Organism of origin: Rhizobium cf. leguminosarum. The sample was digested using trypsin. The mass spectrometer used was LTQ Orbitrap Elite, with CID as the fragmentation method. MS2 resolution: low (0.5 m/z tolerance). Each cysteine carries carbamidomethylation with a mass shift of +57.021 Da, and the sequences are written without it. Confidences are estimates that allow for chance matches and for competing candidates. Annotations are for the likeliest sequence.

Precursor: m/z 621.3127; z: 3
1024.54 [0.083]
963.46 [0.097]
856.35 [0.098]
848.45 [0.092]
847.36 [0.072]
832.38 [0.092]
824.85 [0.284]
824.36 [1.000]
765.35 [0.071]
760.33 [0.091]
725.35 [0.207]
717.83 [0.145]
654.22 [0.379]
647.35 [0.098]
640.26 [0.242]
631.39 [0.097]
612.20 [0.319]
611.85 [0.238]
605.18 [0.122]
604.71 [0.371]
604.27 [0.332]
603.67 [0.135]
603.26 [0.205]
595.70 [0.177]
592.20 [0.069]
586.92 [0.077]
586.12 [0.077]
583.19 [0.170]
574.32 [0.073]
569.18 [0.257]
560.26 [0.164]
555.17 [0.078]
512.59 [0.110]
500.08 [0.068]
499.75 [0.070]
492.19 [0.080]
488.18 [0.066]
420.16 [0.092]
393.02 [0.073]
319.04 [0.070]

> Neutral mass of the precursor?
1860.916 Da, from (m/z − 1.00728) × 3.

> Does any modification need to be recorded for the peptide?
No reportable modification.

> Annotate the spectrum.
y4 420.16
y5 583.19
y6 654.22
y7 725.35
y14++ 717.83
y16++ 824.36
b11++ 569.18
b12++ 604.71
b13++ 640.26
b15++ 765.35
b11-H2O++ 560.26
b12-H2O++ 595.70
b13-H2O++ 631.39
y10++ or b10++ 512.59
b10 or y10 1024.54

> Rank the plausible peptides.
- TINVATHTADLAAYSADK 99%

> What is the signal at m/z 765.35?
m/z 765.35 is identified as b15++, representing the first 15 residues (TINVATHTADLAAYS), charge 2+.

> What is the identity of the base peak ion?
m/z 824.36: y16++, the last 16 residues (NVATHTADLAAYSADK), charge 2+.